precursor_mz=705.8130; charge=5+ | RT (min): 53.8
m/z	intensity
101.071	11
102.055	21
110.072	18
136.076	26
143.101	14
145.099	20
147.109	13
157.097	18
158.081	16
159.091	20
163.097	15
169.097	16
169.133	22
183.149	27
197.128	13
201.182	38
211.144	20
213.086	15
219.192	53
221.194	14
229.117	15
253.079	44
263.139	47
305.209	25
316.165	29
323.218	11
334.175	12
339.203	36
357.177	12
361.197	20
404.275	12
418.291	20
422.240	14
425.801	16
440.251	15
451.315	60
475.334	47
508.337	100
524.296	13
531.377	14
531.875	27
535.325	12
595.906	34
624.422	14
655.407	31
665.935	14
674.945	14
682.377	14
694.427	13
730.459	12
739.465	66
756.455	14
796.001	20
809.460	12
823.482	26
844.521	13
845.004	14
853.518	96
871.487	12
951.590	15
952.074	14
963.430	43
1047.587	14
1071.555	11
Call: (itraq8)-K(itraq8)LVIQGTEIDPVPIQTLEADTFGK(itraq8) (secure)
PTMs: an iTRAQ 8-plex tag on the N-terminus, an iTRAQ 8-plex tag on K1 and an iTRAQ 8-plex tag on K24
Chemical formula: C139[13C]21H266N37[15N]3O47
Monoisotopic mass: 3524.0270 Da
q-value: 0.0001
Source protein: Oplophorus-luciferin 2-monooxygenase non-catalytic subunit (C7M84_006062, A0A423TG08)
Organism: Penaeus vannamei
Measured neutral mass: 3524.029 Da
Peptide ends: one end was not made by the enzyme
Order taken from the database: K1-L2, P11-V12, P13-L17, E18-A19
Marked peaks: {"508.337": "y2", "853.518": "b10++", "739.465": "b8++", "451.315": "y1", "475.334": "b3++", "339.203": "internal-PIQ", "595.906": "b5++", "655.407": "y3", "183.149": "internal-PI-CO", "531.875": "b4++", "169.133": "internal-PV-CO", "102.055": "E immonium", "796.001": "b9++", "211.144": "internal-PI", "425.801": "b2++", "440.251": "internal-PIQT", "213.086": "internal-DP", "229.117": "internal-ID", "951.590": "b12++", "845.004": "b10-NH3++", "756.455": "y4", "624.422": "b6++", "665.935": "b7-H2O++", "674.945": "b7++", "682.377": "internal-PIQTLE", "197.128": "internal-PV", "844.521": "b10-H2O++", "871.487": "y5", "730.459": "b8-H2O++", "535.325": "internal-PVPIQ", "1071.555": "y7", "101.071": "Q immonium"}

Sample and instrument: Origin (species): Penaeus vannamei. Experimental condition: material: hepatopancreas; treatment: white spot syndrome virus infection; time: 12 h post infection. The proteins underwent trypsin digestion. The measurements were made on Q Exactive HF.